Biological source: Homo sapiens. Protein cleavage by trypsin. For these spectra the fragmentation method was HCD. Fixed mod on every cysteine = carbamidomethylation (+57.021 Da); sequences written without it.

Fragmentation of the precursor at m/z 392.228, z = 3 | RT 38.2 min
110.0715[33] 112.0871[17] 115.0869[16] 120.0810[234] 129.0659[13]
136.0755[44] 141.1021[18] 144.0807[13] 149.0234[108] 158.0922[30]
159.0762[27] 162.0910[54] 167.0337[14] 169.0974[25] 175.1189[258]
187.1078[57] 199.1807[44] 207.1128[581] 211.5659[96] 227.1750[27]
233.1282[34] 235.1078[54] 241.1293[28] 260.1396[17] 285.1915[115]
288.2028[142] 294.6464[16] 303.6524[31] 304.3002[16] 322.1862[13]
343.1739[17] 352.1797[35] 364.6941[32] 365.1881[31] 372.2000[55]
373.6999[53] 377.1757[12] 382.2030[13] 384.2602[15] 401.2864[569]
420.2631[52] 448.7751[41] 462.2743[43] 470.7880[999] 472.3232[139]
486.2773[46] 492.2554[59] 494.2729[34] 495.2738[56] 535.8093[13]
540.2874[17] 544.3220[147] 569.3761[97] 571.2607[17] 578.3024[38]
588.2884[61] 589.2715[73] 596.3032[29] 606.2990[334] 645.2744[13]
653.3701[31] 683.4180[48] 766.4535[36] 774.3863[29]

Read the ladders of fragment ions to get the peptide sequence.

Precursor: m/z 392.228; charge: 3+; neutral mass: 1173.662 Da.

y series, reading in from the C-terminus, initial value water plus a proton (19.018):
y1 175.1189: +156.1011 = R
y2 288.2028: +113.0839 = L/I
y3 401.2864: +113.0836 = L/I
y4 472.3232: +71.0368 = A
y5 569.3761: +97.0529 = P
y6 683.4180: +114.0419 = N
MH+ - last y ion: 491.25 = a gap of unknown composition

The b series is read from the N-terminus and starts from a proton (1.007):
b2 235.1078: +234.1005 = possibly A + Y, or F + S, or H + P
b4 492.2554: +257.1476 = possibly E + K, or R + T
b5 606.2990: +114.0436 = N
b7 774.3863: +168.0873 = possibly A + P
Taking water and the last b ion from MH+ leaves 382.27 = a gap of unknown composition

Reading, N- to C-terminus: [gap 234.1005][gap 257.1476]NPALLR (unresolved stretches are given as masses). Leu and Ile weigh the same, so both are written L.

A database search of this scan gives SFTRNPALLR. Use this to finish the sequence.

- SF: calculated 234.100, observed 234.1005
- TR: calculated 257.149, observed 257.1476
Its calculated mass is 1173.662 Da, and the precursor gives 1173.662.

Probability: 99%
Fragment ions:
175.1189 y1
288.2028 y2
401.2864 y3
472.3232 y4
569.3761 y5
285.1915 y5 2+
683.4180 y6
420.2631 y7 2+
470.7880 y8 2+
544.3220 y9 2+
235.1078 b2
492.2554 b4
606.2990 b5
303.6524 b5 2+
352.1797 b6 2+
774.3863 b7
158.0922 y1-NH3
384.2602 y3-NH3
462.2743 y8-NH3 2+
535.8093 y9-NH3 2+
588.2884 b5-H2O
589.2715 b5-NH3
294.6464 b5-H2O 2+
343.1739 b6-H2O 2+
207.1128 a2
578.3024 a5
141.1021 int(PA-CO)
169.0974 int(PA)
199.1807 int(LL-CO)
227.1750 int(LL)
372.2000 int(TRN)
112.0871 imm R-NH3
120.0810 imm F